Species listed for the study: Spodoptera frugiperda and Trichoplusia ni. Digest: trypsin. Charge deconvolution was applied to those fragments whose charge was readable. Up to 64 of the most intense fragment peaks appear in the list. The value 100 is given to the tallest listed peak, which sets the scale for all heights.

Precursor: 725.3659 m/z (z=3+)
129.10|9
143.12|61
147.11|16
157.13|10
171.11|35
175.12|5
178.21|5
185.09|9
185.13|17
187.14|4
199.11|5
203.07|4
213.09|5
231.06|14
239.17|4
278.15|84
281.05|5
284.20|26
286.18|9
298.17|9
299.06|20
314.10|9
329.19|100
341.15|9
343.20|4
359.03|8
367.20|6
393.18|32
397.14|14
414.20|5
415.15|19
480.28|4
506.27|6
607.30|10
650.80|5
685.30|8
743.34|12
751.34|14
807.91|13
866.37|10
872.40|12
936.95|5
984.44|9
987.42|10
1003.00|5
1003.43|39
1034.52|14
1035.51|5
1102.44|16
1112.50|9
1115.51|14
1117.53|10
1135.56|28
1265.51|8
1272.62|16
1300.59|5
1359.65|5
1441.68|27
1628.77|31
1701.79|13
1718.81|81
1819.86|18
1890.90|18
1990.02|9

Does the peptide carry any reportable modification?
Yes. Present: deamidation on N18.

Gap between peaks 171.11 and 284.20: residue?
The observed gap, 113.09, agrees with the residue mass of leucine or isoleucine (L/I), 113.08.

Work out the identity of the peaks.
y1+ +K 147.11; y2+ +M 278.15; y3+ +N[+0.9840] 393.18; y4+ +L 506.27; y5+ +T 607.30; y9+ 1034.52; y10+ +T 1135.56; y11+ +H 1272.62; y12+ +S 1359.65; y15+ +PDF 1718.81; y16+ +T 1819.86; y17+ +A 1890.90; b2+ +GI 171.11; b3+ +L 284.20; y1-H2O+ 129.10; y15-NH3+ 1701.79; y17-H2O++ 936.95; a2+ 143.12; int LA-CO 157.13; int PD-CO 185.09; int LA 185.13; int TP 199.11; int PD 213.09; int LAT 286.18; int LQT 343.20; int PDFSHT 685.30

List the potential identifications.
GILATPDFSHTGELQTLN[+0.9840]MK (prob. 99%)

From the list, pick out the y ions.
y1, y2, y3, y4, y5, y9, y10, y11, y12, y15, y16 and y17.

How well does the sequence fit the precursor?
From the calculated m/z, 725.3648, an error of +1.5 ppm follows.

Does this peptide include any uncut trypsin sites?
None were missed.

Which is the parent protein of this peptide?
Isocitrate dehydrogenase [NAD] subunit, mitochondrial (LOC118270799, A0A2H1W5S1, Spodoptera frugiperda), residues 118 to 137 (shared; other genes: 1).